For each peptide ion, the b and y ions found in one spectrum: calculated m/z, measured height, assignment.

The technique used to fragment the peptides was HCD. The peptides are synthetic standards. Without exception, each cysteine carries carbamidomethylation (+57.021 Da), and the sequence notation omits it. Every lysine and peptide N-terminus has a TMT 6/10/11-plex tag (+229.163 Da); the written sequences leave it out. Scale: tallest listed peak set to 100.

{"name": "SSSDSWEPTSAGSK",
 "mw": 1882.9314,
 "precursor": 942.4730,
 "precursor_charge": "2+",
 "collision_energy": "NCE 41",
 "productMz": [317.202,376.276,404.234,463.308,491.266,520.329,591.366,606.293,678.398,693.325,779.446,876.499,879.405,1005.541,1008.447,1105.500,1191.621,1206.548,1278.653],
 "I": [25,23,16,12,11,33,17,100,19,43,7,40,17,4,22,1,1,1,2],
 "label": ["b1","y1","b2","y2","b3","y3","y4","b4","y5","b5","y6","y7","b6","y8","b7","b8","y9","b9","y10"]}

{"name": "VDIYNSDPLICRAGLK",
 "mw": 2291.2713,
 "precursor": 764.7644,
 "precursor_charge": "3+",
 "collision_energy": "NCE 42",
 "productMz": [329.239,376.276,387.263,444.266,467.279,489.360,523.821,546.381,557.350,617.418,628.889,720.413,834.456,921.488,933.550,982.527,1036.515,1046.634,1256.771],
 "I": [25,50,2,100,4,7,2,19,33,21,93,16,11,4,2,2,27,2,9],
 "label": ["b1","y1","y5^2","b2","y6^2","y2","y7^2","y3","b3","y4","y9^2","b4","b5","b6","y6","y15^2","b7","y7","y9"]}

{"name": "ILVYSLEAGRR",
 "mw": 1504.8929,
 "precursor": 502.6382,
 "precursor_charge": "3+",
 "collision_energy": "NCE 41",
 "productMz": [166.114,175.119,230.143,294.664,331.220,343.254,351.206,388.242,394.722,456.338,459.279,476.254,525.788,555.407,582.330,588.321,701.405,718.470,788.437,805.502,951.501,1050.569],
 "I": [14,93,26,4,8,62,5,6,5,100,11,4,6,81,9,9,5,27,8,18,6,3],
 "label": ["y2^2","y1","y4^2","y5^2","y2","b1","y6^2","y3","y7^2","b2","y4","y8^2","y9^2","b3","y10^2","y5","y6","b4","y7","b5","y8","y9"]}

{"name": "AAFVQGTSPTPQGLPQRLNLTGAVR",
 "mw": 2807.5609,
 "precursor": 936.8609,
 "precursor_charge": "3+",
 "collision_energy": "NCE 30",
 "productMz": [175.119,301.207,372.244,519.313,618.381,746.440,909.521,991.541,1032.071,1096.101,1097.103,1145.635,1189.641,1219.169,1254.688],
 "I": [67,67,67,67,67,67,33,33,67,100,67,67,33,67,67],
 "label": ["y1","b1","b2","b3","b4","b5","y17^2","b8","y20^2","y21^2","b19^2","y22^2","b10","y23^2","y24^2"]}

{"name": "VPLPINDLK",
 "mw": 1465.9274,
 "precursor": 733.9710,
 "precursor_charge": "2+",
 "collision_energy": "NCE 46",
 "productMz": [329.239,376.276,426.291,464.787,489.360,539.375,604.387,718.430,831.514,928.567,1041.651,1138.703],
 "I": [100,52,17,1,61,12,12,23,6,20,2,4],
 "label": ["b1","y1","b2","y6^2","y2","b3","y3","y4","y5","y6","y7","y8"]}

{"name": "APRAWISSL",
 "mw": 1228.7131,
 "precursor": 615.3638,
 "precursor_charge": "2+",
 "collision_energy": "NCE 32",
 "productMz": [132.102,219.134,301.207,306.166,313.203,406.242,419.250,462.784,506.301,549.817,554.361,605.329,625.398,811.478,924.562,929.520,1011.594],
 "I": [23,57,71,25,11,31,4,47,65,100,8,3,6,6,15,60,14],
 "label": ["y1","y2","b1","y3","b4^2","b5^2","y4","b6^2","b7^2","b8^2","b3","y5","b4","b5","b6","y8","b7"]}

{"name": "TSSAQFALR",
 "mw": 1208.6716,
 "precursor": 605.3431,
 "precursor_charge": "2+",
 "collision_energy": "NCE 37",
 "productMz": [175.119,288.203,331.218,359.240,418.250,505.282,576.319,634.367,704.378,792.436,851.446,879.468,922.483],
 "I": [100,7,15,6,9,21,35,5,82,6,22,15,17],
 "label": ["y1","y2","b1","y3","b2","b3","b4","y5","b5","y7","b6","y8","b7"]}

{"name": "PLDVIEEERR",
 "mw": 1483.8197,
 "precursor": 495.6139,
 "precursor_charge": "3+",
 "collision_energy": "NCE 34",
 "productMz": [166.114,175.119,230.635,295.156,331.220,359.678,416.220,440.307,460.263,465.754,523.267,555.334,579.809,589.305,654.402,655.861,718.348,767.486,831.432,896.529,1025.572,1154.614],
 "I": [85,35,38,25,9,6,7,7,6,100,5,95,2,6,49,19,9,10,2,7,6,7],
 "label": ["y2^2","y1","y3^2","y4^2","y2","y5^2","y6^2","b2","y3","y7^2","y8^2","b3","y9^2","y4","b4","b9^2","y5","b5","y6","b6","b7","b8"]}

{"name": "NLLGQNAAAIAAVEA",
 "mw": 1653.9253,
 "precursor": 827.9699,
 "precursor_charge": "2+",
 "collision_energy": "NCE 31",
 "productMz": [219.098,318.166,457.297,570.381,627.403,755.461,869.504,940.541,1011.578,1082.616,1195.700,1266.737,1337.774],
 "I": [8,8,5,15,5,15,10,20,33,100,18,12,10],
 "label": ["y2","y3","b2","b3","b4","b5","b6","b7","b8","b9","b10","b11","b12"]}

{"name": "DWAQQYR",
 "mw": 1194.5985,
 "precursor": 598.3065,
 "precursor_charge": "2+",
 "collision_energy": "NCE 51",
 "productMz": [175.119,338.182,345.197,466.241,531.276,594.299,602.314,665.337,730.372,851.416],
 "I": [41,8,100,4,52,3,31,5,8,9],
 "label": ["y1","y2","b1","y3","b2","y4","b3","y5","b4","y6"]}

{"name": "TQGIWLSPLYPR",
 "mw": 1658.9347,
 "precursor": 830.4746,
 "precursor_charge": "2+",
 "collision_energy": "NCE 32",
 "productMz": [175.119,272.172,331.218,435.235,459.276,516.298,548.319,629.382,645.372,732.404,815.461,845.488,928.545,1015.577,1031.567,1112.630,1144.651,1201.673,1225.714,1329.731,1388.778,1485.830],
 "I": [18,59,65,15,47,43,5,94,48,55,100,40,68,86,87,3,16,58,38,53,32,9],
 "label": ["y1","y2","b1","y3","b2","b3","y4","b4","y5","y6","b5","y7","b6","b7","y8","b8","y9","y10","b9","y11","b10","b11"]}

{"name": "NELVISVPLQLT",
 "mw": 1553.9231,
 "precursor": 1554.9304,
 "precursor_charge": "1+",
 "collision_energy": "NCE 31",
 "productMz": [344.213,361.208,473.256,571.345,586.340,670.413,685.408,798.492,885.524,984.593,1081.646,1194.729,1322.788,1435.872],
 "I": [6,2,25,12,52,4,91,79,100,39,1,5,6,4],
 "label": ["b1","y3","b2","y5","b3","y6","b4","b5","b6","b7","b8","b9","b10","b11"]}

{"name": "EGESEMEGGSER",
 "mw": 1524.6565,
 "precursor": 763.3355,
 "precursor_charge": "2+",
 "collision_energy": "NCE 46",
 "productMz": [175.119,304.162,359.213,391.194,416.234,448.215,505.237,545.277,632.309,634.279,761.352,765.320,892.392,981.394,1021.435,1167.458],
 "I": [100,8,30,4,16,5,51,38,26,8,74,21,20,11,8,14],
 "label": ["y1","y2","b1","y3","b2","y4","y5","b3","b4","y6","b5","y7","b6","y9","b7","y11"]}

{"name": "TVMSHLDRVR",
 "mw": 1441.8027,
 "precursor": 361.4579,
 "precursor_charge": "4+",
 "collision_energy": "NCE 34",
 "productMz": [175.119,265.824,273.161,274.187,294.835,329.703,331.218,398.233,430.288,441.749,507.269,545.315,556.803,561.327,648.359,658.399],
 "I": [39,20,4,8,5,39,84,44,100,84,27,3,2,16,6,4],
 "label": ["y1","y6^3","y4^2","y2","y7^3","y5^2","b1","y6^2","y3","y7^2","y8^2","y4","y9^2","b3","b4","y5"]}